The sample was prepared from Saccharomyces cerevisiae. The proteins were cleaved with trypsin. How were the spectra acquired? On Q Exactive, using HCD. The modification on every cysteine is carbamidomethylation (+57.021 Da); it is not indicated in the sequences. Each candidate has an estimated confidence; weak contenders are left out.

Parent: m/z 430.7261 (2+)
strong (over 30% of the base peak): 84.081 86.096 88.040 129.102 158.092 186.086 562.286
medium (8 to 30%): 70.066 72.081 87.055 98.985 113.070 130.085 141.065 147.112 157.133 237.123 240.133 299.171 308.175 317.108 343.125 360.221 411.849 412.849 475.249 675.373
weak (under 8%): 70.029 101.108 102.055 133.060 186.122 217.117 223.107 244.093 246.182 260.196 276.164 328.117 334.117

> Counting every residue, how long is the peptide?
Its length is 8 residues.

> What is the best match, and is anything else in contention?
NAISDNVK (confidence 99%)

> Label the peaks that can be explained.
| m/z | ion |
|---|---|
| 72.081 | V immonium |
| 84.081 | K-NH3 immonium |
| 86.096 | L/I immonium |
| 87.055 | a1 |
| 88.040 | D immonium |
| 101.108 | K immonium |
| 129.102 | y1-H2O |
| 130.085 | y1-NH3 |
| 147.112 | y1 |
| 158.092 | a2 |
| 186.086 | b2 |
| 246.182 | y2 |
| 299.171 | b3 |
| 317.108 | internal-SDN |
| 360.221 | y3 |
| 475.249 | y4 |
| 562.286 | y5 |
| 675.373 | y6 |

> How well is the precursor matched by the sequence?
The theoretical value, m/z 430.7272, yields a relative error of -2.7 ppm.

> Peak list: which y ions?
y1, y2, y3, y4, y5 and y6.

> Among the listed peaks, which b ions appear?
b2 and b3.